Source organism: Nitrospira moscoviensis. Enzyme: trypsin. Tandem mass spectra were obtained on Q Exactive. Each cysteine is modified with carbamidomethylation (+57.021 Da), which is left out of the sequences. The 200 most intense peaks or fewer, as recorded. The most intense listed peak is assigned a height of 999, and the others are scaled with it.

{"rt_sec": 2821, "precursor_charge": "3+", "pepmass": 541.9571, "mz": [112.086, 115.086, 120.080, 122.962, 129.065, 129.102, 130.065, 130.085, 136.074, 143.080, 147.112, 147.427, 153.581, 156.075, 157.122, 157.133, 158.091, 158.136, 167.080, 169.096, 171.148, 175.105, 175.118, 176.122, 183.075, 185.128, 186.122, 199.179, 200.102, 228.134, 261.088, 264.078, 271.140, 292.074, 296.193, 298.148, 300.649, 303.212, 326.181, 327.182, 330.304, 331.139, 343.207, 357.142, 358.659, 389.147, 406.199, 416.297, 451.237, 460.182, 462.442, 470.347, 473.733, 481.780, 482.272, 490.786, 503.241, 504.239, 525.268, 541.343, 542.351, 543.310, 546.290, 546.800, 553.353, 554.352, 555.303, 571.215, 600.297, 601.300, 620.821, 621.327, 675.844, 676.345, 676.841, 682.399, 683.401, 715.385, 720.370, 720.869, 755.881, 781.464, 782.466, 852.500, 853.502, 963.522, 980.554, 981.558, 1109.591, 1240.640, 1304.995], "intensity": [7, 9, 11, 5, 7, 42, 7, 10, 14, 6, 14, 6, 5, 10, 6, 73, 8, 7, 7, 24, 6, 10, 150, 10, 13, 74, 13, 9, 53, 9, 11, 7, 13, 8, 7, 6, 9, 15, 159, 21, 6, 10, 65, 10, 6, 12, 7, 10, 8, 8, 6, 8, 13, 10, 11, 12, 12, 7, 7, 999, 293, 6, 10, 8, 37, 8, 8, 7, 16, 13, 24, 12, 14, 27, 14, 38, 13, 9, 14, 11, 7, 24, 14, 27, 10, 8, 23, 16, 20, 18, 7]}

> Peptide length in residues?
14 amino acid residues.

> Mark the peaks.
y1 +R 175.12, y2 +K 303.21, y3 +L 416.30, y4 +H 553.35, y5 +E 682.40, y6 +V 781.46, y7 +A 852.50, y8 +Q 980.55, y8^2 490.79, y9 +E 1109.59, y9^2 555.30, y10 +M 1240.64, y10^2 620.82, y12^2 +AQ 720.37, b2 +LA 185.13, y1-NH3 158.09, y8-H2O^2 481.78, y8-NH3^2 482.27, y11-H2O^2 675.84, y11-NH3^2 676.35, a2 157.13, AA-CO internal 115.09, AA internal 143.08, AQ internal 200.10, ME internal 261.09, AAQ internal 271.14, AQM internal 331.14, QME internal 389.15, AQME internal 460.18, immonium R-NH3 112.09, a2+i 158.14, y1+i 176.12, y4+i 554.35, y10^2+i 621.33, y11-NH3^2+i 676.84, y5+i 683.40, y12^2+i 720.87, y6+i 782.47, y7+i 853.50, y8+i 981.56

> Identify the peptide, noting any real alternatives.
LAAQMEQAVEHLKR 99%

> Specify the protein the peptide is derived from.
Ribosome-recycling factor (frr, A0A0K2GB51), residues 11 to 24.

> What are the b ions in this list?
b2.

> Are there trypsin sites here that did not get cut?
missed=1; after K13.

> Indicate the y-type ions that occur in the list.
y1, y2, y3, y4, y5, y6, y7, y8, y9, y10 and y12.